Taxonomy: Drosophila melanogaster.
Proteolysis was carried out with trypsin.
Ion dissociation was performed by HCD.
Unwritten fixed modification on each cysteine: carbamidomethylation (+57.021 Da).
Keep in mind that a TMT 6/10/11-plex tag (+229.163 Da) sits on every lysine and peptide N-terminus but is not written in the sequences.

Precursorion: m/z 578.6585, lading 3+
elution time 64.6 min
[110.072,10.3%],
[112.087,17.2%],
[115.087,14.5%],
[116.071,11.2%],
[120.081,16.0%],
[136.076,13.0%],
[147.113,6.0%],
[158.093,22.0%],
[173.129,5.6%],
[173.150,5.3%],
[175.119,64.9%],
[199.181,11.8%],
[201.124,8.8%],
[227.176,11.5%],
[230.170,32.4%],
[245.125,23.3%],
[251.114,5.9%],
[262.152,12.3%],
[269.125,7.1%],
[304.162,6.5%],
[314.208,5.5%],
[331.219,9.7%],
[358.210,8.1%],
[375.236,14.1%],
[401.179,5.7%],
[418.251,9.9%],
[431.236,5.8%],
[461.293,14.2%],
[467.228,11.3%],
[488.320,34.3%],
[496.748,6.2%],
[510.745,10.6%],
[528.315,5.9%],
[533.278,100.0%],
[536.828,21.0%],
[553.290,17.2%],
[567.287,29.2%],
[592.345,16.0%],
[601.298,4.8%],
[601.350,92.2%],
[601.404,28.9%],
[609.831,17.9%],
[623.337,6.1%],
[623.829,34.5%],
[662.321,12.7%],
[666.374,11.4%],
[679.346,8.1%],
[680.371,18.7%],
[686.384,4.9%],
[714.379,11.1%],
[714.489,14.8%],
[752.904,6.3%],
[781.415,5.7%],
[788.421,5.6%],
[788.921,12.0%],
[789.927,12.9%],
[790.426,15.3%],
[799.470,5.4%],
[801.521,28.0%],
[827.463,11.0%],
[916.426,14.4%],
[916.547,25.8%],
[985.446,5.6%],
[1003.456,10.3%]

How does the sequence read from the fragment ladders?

The precursor has m/z 578.6585 and charge 3+, which gives a neutral mass of 1732.954 Da.

y ions: C-terminus first, starting mass water plus a proton (19.018):
y1 175.119: +156.101 = R
y2 262.152: +87.033 = S
y3 375.236: +113.084 = L/I
y4 488.320: +113.084 = L/I
y5 601.404: +113.084 = L/I
y6 714.489: +113.085 = L/I
y7 801.521: +87.032 = S
y8 916.547: +115.026 = D
MH+ minus the last y ion: 817.41 = an unread stretch

The b series goes from the N-terminus, and its starting value is a proton (1.007):
b1 331.219: +330.212 = T with the terminal +229.16
b2 418.251: +87.032 = S
b3 533.278: +115.027 = D
b4 662.321: +129.043 = E

Given the precursor mass, the b ion at 662.321 and the y ion at 916.547 break bonds that are 156.10 apart: R

With a calculated mass of 1732.952 Da, TSDERDSLILLSR is the matched peptide. Note that the steps do not separate L from I.

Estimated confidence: high
Ion assignments: 175.12 [y1]; 262.15 [y2]; 375.24 [y3]; 488.32 [y4]; 601.40 [y5]; 714.49 [y6]; 801.52 [y7]; 916.55 [y8]; 536.83 [y9++]; 601.35 [y10++]; 331.22 [b1]; 418.25 [b2]; 533.28 [b3]; 662.32 [b4]; 467.23 [b6++]; 510.75 [b7++]; 567.29 [b8++]; 623.83 [b9++]; 680.37 [b10++]; 158.09 [y1-NH3]; 245.13 [y2-NH3]; 358.21 [y3-NH3]; 528.32 [y9-NH3++]; 592.35 [y10-H2O++]; 916.43 [b6-NH3]; 1003.46 [b7-NH3]; 173.13 [internal SL-CO]; 199.18 [internal LI-CO]; 201.12 [internal SL]; 227.18 [internal LI]; 314.21 [internal SLI]; 401.18 [internal DER]; 112.09 [R-NH3 immonium]; 230.17 [intact tag]